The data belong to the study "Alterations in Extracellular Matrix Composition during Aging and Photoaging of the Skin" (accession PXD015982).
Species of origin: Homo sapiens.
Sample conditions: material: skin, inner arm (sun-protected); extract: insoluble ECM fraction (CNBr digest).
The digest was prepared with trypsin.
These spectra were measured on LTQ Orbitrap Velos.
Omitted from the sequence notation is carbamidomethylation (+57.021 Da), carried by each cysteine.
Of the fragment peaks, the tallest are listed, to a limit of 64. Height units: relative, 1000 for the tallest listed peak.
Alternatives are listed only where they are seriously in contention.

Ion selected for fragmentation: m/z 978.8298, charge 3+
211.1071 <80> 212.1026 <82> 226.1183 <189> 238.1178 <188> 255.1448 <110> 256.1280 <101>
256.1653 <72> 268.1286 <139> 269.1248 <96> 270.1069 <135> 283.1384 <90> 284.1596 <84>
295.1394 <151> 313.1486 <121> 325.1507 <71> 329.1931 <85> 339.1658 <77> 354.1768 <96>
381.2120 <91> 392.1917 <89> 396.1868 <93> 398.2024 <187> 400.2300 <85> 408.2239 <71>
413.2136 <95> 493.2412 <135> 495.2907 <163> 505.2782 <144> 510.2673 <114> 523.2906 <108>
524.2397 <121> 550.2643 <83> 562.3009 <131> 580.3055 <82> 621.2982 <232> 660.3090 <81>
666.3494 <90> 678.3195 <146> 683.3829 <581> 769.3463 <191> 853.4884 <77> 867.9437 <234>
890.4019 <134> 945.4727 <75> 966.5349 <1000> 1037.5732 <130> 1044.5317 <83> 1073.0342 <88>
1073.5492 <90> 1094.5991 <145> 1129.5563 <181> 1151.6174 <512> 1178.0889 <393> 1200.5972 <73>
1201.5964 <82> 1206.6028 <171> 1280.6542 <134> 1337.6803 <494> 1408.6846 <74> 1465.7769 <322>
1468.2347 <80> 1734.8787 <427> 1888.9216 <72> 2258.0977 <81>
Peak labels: 329.1931: y3; 400.2300: y4; 683.3829: y7; 853.4884: y9; 966.5349: y10; 1037.5732: y11; 1094.5991: y12; 1151.6174: y13; 1280.6542: y14; 1337.6803: y15; 1465.7769: y16; 1734.8787: y19; 867.9437: y19++; 1044.5317: y23++; 1073.0342: y24++; 2258.0977: y25; 1129.5563: y25++; 1178.0889: y26++; 1206.6028: y27++; 256.1280: b3; 313.1486: b4; 523.2906: b6; 580.3055: b7; 1200.5972: b14; 255.1448: y2-NH3; 666.3494: y7-NH3; 238.1178: b3-H2O; 295.1394: b4-H2O; 392.1917: b5-H2O; 505.2782: b6-H2O; 562.3009: b7-H2O; 495.2907: a6; 211.1071: internal-PP[+15.9949]; 226.1183: internal-QP; 268.1286: internal-GPP[+15.9949]; 270.1069: internal-PGD; 283.1384: internal-GQP; 284.1596: internal-P[+15.9949]GL; 325.1507: internal-GPP[+15.9949]G; 339.1658: internal-P[+15.9949]GPA; 354.1768: internal-PAGQ; 381.2120: internal-IGPP[+15.9949]; 396.1868: internal-P[+15.9949]GPAG; 398.2024: internal-PGDK; 493.2412: internal-PP[+15.9949]GPAG; 1201.5964: b14 iso1
Plausible peptides: {"GPTGPIGPP[+15.9949]GPAGQPGDKGEGGAP[+15.9949]GLP[+15.9949]GIAGPR": 0.75}
Precursor neutral mass: 2933.468 Da